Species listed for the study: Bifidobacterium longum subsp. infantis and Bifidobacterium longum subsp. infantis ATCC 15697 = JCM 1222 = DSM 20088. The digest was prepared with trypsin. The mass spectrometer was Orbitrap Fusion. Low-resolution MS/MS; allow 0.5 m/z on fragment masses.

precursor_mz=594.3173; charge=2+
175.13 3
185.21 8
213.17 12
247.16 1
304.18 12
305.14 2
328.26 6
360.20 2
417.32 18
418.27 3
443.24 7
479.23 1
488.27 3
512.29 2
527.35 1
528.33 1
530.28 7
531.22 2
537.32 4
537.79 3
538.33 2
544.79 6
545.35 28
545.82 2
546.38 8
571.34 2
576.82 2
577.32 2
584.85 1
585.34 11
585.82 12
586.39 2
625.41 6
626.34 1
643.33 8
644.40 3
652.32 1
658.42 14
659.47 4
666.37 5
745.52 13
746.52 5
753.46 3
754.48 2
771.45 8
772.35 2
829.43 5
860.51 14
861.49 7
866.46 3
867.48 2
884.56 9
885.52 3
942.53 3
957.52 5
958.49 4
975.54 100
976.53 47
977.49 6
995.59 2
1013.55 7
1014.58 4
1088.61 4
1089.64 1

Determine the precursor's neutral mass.
The neutral mass is 1186.620 Da, from (m/z − 1.00728) × 2.

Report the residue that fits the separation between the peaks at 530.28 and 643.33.
Between the peaks lies a gap of 113.05, matching leucine or isoleucine (L/I), for which the residue mass is 113.08.

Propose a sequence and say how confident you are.
VLDDSIQLER (99%)

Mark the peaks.
175.13	y1
185.21	a2
213.17	b2
304.18	y2
328.26	b3
417.32	y3
418.27	y3+i
443.24	b4
488.27	y8^2
512.29	b5-H2O
530.28	b5
531.22	b5+i
544.79	y9^2
545.35	y4
585.34	precursor-H2O^2
625.41	b6-H2O
626.34	b6-H2O+i
643.33	b6
644.40	b6+i
658.42	y5
659.47	y5+i
745.52	y6
746.52	y6+i
753.46	b7-H2O
771.45	b7
772.35	b7+i
860.51	y7
861.49	y7+i
866.46	b8-H2O
884.56	b8
885.52	b8+i
957.52	y8-H2O
975.54	y8
976.53	y8+i
995.59	b9-H2O
1013.55	b9
1014.58	b9+i
1088.61	y9
1089.64	y9+i

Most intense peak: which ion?
The signal at m/z 975.54 corresponds to y8, namely the last 8 residues (DDSIQLER), charge 1+.

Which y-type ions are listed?
y1, y2, y3, y4, y5, y6, y7, y8 and y9.

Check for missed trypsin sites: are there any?
No missed cleavages.

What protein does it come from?
ATP synthase subunit delta (atpH, B7GTZ0, Bifidobacterium longum), residues 41 to 50.